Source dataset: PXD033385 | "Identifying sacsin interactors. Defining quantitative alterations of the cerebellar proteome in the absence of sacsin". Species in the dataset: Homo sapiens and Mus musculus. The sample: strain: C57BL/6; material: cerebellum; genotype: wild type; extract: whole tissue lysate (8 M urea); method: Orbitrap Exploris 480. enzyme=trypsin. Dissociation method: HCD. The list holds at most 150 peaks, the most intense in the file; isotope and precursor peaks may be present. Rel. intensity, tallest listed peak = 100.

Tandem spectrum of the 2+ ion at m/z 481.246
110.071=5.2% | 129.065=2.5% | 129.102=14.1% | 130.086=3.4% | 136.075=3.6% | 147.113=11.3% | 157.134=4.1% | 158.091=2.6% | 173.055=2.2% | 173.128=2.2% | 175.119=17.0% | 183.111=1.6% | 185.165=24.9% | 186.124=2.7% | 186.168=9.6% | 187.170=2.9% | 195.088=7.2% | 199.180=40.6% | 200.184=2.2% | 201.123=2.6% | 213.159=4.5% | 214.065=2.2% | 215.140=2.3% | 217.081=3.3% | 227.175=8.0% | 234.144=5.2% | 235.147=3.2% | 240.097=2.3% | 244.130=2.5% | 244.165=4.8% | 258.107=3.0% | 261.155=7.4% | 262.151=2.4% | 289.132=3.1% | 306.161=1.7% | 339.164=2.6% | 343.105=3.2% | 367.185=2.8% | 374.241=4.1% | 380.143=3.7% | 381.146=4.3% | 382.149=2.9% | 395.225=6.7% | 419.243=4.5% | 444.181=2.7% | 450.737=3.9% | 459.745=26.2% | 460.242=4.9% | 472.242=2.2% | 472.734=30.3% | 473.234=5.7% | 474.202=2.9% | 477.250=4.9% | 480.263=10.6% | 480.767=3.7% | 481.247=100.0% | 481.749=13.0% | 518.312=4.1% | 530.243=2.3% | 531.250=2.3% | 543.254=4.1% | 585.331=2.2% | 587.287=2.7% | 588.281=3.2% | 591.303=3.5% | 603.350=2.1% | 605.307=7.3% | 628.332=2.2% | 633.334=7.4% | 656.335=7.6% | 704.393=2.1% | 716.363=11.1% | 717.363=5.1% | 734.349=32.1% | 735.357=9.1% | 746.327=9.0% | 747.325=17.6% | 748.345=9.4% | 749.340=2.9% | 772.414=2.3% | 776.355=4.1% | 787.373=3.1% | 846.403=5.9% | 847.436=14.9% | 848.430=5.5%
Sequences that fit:
1) [Carbamyl]-ERDVIMR - 35%
Observed mass: 960.477 Da
Peaks accounted for: [(175.119, "y1"), (306.161, "y2"), (419.243, "y3"), (518.312, "y4"), (633.334, "y5"), (395.225, "y6²⁺"), (173.055, "b1"), (444.181, "b3"), (543.254, "b4"), (656.335, "b5"), (787.373, "b6"), (158.091, "y1-NH3"), (289.132, "y2-NH3"), (772.414, "y6-NH3"), (472.242, "parent-H2O²⁺"), (472.734, "parent-NH3²⁺"), (481.247, "parent²⁺"), (473.234, "parent-NH3²⁺+i"), (481.749, "parent²⁺+i")]